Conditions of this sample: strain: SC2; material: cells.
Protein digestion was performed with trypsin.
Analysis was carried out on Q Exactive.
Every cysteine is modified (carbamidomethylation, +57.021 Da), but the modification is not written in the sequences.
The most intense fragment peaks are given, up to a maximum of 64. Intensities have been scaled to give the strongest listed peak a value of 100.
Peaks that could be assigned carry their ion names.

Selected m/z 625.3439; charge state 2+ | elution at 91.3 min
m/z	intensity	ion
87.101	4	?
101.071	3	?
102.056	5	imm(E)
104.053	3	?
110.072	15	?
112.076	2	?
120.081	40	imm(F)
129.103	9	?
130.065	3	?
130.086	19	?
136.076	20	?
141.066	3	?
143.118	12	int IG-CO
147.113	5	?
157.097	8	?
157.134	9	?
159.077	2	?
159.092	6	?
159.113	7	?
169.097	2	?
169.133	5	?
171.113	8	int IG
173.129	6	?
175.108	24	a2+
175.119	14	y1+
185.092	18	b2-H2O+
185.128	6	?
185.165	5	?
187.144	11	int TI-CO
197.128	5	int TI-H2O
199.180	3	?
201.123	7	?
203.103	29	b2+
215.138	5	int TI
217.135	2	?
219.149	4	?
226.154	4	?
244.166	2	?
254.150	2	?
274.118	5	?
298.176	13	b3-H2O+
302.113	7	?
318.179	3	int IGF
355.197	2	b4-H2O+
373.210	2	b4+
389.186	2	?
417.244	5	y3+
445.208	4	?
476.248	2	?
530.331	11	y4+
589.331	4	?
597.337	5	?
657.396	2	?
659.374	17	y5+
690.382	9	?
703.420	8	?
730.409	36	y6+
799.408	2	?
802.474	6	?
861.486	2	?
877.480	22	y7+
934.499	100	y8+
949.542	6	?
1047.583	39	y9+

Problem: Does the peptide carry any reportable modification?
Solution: Modifications to report: none.

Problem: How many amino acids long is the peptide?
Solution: 11 amino acid residues.

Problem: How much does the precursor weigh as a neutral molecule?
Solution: Computed: 1248.673 Da. Method: (m/z − 1.00728) × 2.

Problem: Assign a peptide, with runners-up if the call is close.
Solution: TTIGFAELLER
Match confidence: 0.99

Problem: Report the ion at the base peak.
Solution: m/z 934.499 is identified as y8+, representing the last 8 residues (GFAELLER), charge 1+.

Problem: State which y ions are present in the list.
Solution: y1, y3, y4, y5, y6, y7, y8 and y9.

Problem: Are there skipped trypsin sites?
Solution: No site was missed.

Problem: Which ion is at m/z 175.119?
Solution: The signal at m/z 175.119 is annotated y1+: the last residue (R), charge 1+.